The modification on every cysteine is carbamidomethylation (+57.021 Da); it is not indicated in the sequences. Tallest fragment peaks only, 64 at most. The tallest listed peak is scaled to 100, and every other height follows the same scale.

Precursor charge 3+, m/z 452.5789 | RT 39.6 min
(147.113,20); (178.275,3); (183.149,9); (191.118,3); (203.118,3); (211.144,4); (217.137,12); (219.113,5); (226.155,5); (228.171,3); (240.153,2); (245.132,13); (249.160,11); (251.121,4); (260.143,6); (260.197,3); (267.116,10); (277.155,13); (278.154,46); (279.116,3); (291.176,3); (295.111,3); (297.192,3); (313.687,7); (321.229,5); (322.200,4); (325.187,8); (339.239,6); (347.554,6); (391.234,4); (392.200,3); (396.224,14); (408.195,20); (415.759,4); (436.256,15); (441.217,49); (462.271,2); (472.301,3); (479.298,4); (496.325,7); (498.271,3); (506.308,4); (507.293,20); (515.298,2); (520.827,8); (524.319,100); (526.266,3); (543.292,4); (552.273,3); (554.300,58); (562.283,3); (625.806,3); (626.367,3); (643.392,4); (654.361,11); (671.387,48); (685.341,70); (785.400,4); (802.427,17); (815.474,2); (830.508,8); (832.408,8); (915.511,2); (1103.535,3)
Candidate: KPLNAFMLYMK
Est. probability: 99%
Formula: C64H102N14O14S2
Error: +0.5 ppm
Matched intensity: 87%
Bond coverage: 8 of 10
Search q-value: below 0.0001
Measured neutral mass: 1354.715 Da
Residues the ladder does not order: K1-P2, N4-A5
Peaks accounted for:
147.113  y(1)
183.149  internal PL-CO
191.118  internal AF-CO
211.144  internal PL
217.137  internal ML-CO
219.113  internal AF
226.155  b(2)
245.132  internal ML
249.160  internal LY-CO
251.121  internal FM-CO
260.143  y(2)-H2O
267.116  internal YM-CO
277.155  internal LY
278.154  y(2)
279.116  internal FM
295.111  internal YM
321.229  b(3)-H2O
325.187  internal PLN
339.239  b(3)
392.200  internal FML
396.224  internal PLNA
408.195  y(6)-NH3++
436.256  b(4)-NH3
441.217  y(3)
496.325  a(5)
506.308  b(5)-H2O
507.293  b(5)-NH3
524.319  b(5)
543.292  internal PLNAF
554.300  y(4)
643.392  a(6)
654.361  b(6)-NH3
671.387  b(6)
685.341  y(5)
785.400  b(7)-NH3
802.427  b(7)
832.408  y(6)
915.511  b(8)

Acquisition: Organisms in this study: Homo sapiens and Mus musculus. For digestion, trypsin was used. Spectra from Orbitrap Fusion Lumos, fragmentation method HCD.